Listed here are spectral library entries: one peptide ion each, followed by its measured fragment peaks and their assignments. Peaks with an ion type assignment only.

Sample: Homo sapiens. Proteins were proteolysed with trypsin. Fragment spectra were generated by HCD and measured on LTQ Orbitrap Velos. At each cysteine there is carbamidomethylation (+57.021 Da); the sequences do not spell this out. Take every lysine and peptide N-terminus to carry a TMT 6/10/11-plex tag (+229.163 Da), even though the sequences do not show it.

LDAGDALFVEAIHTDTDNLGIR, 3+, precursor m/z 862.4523
• 102.06 [3%] "E immonium"
• 110.07 [64%] "H immonium"
• 120.08 [66%] "F immonium"
• 158.09 [4%] "y1-NH3"
• 175.12 [19%] "y1"
• 217.08 [3%] "int TD"
• 219.15 [8%] "int FV-CO"
• 228.13 [3%] "int NL"
• 229.12 [8%] "int VE"
• 230.17 [23%] "tag ion"
• 239.11 [8%] "int HT"
• 244.09 [3%] "int DAG"
• 247.14 [6%] "int FV"
• 251.15 [5%] "int IH"
• 261.16 [3%] "int LF"
• 271.18 [3%] "y2-NH3"
• 300.16 [3%] "int DAL"
• 315.26 [6%] "a1"
• 328.20 [4%] "y3-NH3"
• 343.25 [8%] "b1"
• 345.22 [5%] "y3"
• 354.14 [5%] "int HTD"
• 458.28 [24%] "b2"
• 458.31 [6%] "y4"
• 529.32 [7%] "b3"
• 555.32 [7%] "y5-NH3"
• 562.28 [5%] "y10-H2O++"
• 572.35 [37%] "y5"
• 586.34 [7%] "b4"
• 687.38 [4%] "y6"
• 701.37 [94%] "b5"
• 744.41 [7%] "a6"
• 771.40 [4%] "y7-NH3"
• 772.40 [100%] "b6"
• 788.43 [28%] "y7"
• 857.49 [13%] "a7"
• 885.49 [87%] "b7"
• 903.45 [14%] "y8"
• 986.49 [3%] "y9-H2O"
• 1004.50 [29%] "y9"
• 1004.56 [8%] "a8"
• 1032.56 [32%] "b8"
• 1131.62 [7%] "b9"
• 1141.56 [18%] "y10"
• 1254.64 [6%] "y11"
• 1260.67 [9%] "b10"
• 1325.68 [5%] "y12"
• 1331.70 [3%] "b11"
• 1454.72 [4%] "y13"
• 1553.79 [3%] "y14"
How sure: 99%

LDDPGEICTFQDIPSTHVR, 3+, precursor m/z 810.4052
• 101.07 [8%] "Q immonium"
• 102.06 [16%] "E immonium"
• 110.07 [53%] "H immonium"
• 120.08 [45%] "F immonium"
• 133.04 [21%] "C(cam) immonium"
• 158.09 [6%] "y1-NH3"
• 175.12 [24%] "y1"
• 209.14 [6%] "int HV-CO"
• 230.17 [66%] "tag ion"
• 237.13 [5%] "int HV"
• 239.11 [5%] "int TH"
• 244.09 [9%] "int QD"
• 262.09 [4%] "int CT"
• 274.19 [5%] "y2"
• 284.12 [8%] "int PGE"
• 315.26 [6%] "a1"
• 343.25 [9%] "b1"
• 391.16 [4%] "int FQD"
• 394.22 [8%] "y3-NH3"
• 411.25 [6%] "y3"
• 423.20 [12%] "int PSTH"
• 458.28 [21%] "b2"
• 512.29 [4%] "y4"
• 522.27 [5%] "int PSTHV"
• 573.31 [100%] "b3"
• 599.33 [10%] "y5"
• 679.35 [13%] "y6-NH3"
• 696.38 [54%] "y6"
• 727.38 [32%] "b5"
• 828.43 [26%] "a6"
• 856.42 [87%] "b6"
• 924.49 [13%] "y8"
• 969.51 [9%] "b7"
• 1035.52 [5%] "y9-NH3"
• 1052.55 [9%] "y9"
• 1199.62 [4%] "y10"
How sure: 99%